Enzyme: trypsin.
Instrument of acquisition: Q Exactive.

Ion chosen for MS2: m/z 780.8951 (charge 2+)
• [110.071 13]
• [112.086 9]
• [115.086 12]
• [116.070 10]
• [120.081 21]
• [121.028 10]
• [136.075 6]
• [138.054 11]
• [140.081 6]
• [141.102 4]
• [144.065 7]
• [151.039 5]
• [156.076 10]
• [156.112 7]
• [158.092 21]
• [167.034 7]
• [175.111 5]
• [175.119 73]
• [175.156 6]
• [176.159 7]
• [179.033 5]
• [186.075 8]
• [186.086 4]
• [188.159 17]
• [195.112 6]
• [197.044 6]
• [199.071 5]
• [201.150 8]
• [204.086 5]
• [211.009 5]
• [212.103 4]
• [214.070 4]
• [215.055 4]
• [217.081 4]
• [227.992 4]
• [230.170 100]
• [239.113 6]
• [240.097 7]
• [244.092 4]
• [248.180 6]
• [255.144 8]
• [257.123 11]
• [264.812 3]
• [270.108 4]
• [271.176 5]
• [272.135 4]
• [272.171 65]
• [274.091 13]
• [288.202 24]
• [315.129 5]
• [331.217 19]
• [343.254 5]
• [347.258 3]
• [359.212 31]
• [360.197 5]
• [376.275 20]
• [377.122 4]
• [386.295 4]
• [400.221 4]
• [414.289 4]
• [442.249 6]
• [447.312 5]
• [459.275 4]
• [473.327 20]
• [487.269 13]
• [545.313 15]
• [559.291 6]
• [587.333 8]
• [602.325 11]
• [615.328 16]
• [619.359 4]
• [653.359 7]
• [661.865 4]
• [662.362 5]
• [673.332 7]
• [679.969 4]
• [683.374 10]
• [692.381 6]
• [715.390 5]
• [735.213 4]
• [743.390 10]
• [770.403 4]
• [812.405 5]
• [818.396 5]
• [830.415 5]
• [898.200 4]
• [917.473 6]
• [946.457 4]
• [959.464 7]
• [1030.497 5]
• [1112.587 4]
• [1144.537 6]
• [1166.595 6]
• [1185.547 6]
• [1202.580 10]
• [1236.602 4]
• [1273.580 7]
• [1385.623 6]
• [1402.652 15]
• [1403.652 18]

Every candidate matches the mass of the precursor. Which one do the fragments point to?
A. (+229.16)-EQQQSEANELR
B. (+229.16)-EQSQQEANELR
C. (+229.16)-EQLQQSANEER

Result: A, (+229.16)-EQQQSEANELR. Matched b and y ion counts: 15 for A, 11 for B and 4 for C.

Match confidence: confident, 99%
Marked peaks:
- Imm-R-NH3, 112.086
- y1-NH3, 158.092
- y1, 175.119
- cleaved tag, 230.170
- y2-NH3, 271.176
- y2, 288.202
- EAN internal, 315.129
- a1, 331.217
- b1, 359.212
- y3-NH3, 400.221
- a2, 459.275
- b2, 487.269
- a3, 587.333
- y5, 602.325
- b3, 615.328
- a4, 715.390
- b4, 743.390
- b5-H2O, 812.405
- y7, 818.396
- b5, 830.415
- y8, 946.457
- b6, 959.464
- b7, 1030.497
- b8, 1144.537
- y10-NH3, 1185.547
- y10, 1202.580
- b9, 1273.580